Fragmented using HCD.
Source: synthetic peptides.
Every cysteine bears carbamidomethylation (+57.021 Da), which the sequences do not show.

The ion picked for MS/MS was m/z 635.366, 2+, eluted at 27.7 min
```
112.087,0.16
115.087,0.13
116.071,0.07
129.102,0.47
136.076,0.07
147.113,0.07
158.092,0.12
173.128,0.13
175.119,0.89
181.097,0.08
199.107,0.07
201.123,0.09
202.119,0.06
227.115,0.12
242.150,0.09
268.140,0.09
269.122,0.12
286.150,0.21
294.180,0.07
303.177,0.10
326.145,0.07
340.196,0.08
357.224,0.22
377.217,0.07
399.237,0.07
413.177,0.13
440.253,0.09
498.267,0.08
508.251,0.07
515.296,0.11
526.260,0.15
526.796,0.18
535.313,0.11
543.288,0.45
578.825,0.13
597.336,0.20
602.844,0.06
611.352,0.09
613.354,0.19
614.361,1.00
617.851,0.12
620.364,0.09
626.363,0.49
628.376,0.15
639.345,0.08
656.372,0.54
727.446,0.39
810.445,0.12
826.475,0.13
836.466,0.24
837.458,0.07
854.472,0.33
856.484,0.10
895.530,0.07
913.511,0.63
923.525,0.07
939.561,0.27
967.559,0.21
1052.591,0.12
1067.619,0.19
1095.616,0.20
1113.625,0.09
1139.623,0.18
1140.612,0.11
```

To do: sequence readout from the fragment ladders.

The precursor ion at m/z 635.366 carries charge 2+, so its neutral mass is 1268.717 Da.

Beginning at water plus a proton (19.018), read the y ions from the C-terminus:
y1 175.119: +156.101 = R
y2 303.177: +128.058 = Q
y(n) 614.361: +311.184 = an unresolved gap
y(n) 727.446: +113.085 = L/I
y(n) 856.484: +129.038 = E
y(n) 913.511: +57.027 = G
From: last y ion; to: whole peptide (MH+); difference: 356.21 = an unresolved gap

b series, N-terminal residue first, counted from a proton (1.007):
b2 201.123: +200.116 = a gap (could be L/I + S, or T + V, in either order)
b3 357.224: +156.101 = R
b(n) 543.288: +186.064 = a gap (could be W, or A + D, or E + G, in either order)
b(n) 656.372: +113.084 = L/I
b(n) 854.472: +198.100 = a gap (could be P + T, in either order)
b(n) 967.559: +113.087 = L/I
b(n) 1095.616: +128.057 = Q
MH+ less water exceeds the last b ion by 156.10, corresponding to R

Partial sequence: [200.116]RGEL[198.100]LQR. Any L could be I.

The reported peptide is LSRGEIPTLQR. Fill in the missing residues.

200.116: LS, 200.116 by calculation
198.100: PT, 198.100 by calculation
Its calculated mass is 1268.720 Da, and the precursor gives 1268.717.

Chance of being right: 99%
Fragment assignments: 112.087 immonium R-NH3, 158.092 y1-NH3, 173.128 a2, 175.119 y1, 181.097 internal PT-H2O, 199.107 internal PT, 201.123 b2, 242.150 internal LQ, 286.150 y2-NH3, 303.177 y2, 340.196 b3-NH3, 357.224 b3, 377.217 b7^2, 399.237 y3-NH3, 440.253 internal PTLQ, 515.296 a5, 526.260 b5-NH3, 526.796 y9-NH3^2, 535.313 y9^2, 543.288 b5, 578.825 y10^2, 597.336 y5-NH3, 614.361 y5, 626.363 p-H2O^2, 628.376 a6, 639.345 b6-NH3, 656.372 b6, 727.446 y6, 826.475 a8, 836.466 b8-H2O, 854.472 b8, 856.484 y7, 913.511 y8, 939.561 a9, 967.559 b9, 1052.591 y9-NH3, 1067.619 a10, 1095.616 b10, 1139.623 y10-NH3